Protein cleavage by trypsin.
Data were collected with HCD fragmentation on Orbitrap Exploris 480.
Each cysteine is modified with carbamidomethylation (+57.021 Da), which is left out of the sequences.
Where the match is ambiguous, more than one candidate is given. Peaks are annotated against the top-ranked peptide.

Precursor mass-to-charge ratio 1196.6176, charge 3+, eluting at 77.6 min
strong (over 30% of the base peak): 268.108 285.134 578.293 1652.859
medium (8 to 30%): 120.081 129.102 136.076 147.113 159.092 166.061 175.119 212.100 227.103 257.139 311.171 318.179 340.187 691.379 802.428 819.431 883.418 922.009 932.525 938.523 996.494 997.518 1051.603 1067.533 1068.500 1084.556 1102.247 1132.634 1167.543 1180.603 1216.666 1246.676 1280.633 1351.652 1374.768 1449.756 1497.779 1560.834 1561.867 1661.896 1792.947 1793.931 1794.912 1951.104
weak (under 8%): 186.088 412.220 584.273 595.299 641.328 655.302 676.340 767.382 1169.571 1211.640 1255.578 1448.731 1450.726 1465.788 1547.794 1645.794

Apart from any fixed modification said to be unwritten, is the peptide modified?
No reportable modification.

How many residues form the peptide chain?
32 amino acid residues.

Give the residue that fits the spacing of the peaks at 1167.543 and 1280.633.
The peaks are 113.090 apart, matching leucine or isoleucine (L/I) with residue mass 113.084.

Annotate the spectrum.
y1 at 147.113 | y4 at 318.179 | y6 at 578.293 | y7 at 691.379 | y8 at 819.431 | y9 at 932.525 | y11 at 1132.634 | y12 at 1246.676 | y13 at 1374.768 | y14 at 1560.834 | y15 at 1661.896 | y16 at 1792.947 | b2 at 285.134 | b5 at 595.299 | b10 at 1167.543 | b10 2+ at 584.273 | b11 at 1280.633 | b12 at 1351.652 | b12 2+ at 676.340 | y1-H2O at 129.102 | b14-H2O 2+ at 767.382 | a2 at 257.139 | internal PNV at 311.171 | internal PNVT at 412.220 | internal PNVTQD at 655.302 | imm(F) at 120.081 | imm(Y) at 136.076 | imm(W) at 159.092

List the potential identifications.
FHPNVTQDEVIALSMIMTWKNSLLQLPYGGGK (prob. 0.99)

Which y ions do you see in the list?
y1, y4, y6, y7, y8, y9, y11, y12, y13, y14, y15 and y16.

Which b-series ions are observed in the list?
b2, b5, b10, b11 and b12.

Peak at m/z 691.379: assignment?
The ion at m/z 691.379 is y7, corresponding to the last 7 residues (LPYGGGK), charge 1+.

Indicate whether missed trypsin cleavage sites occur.
It contains 1, located after K20.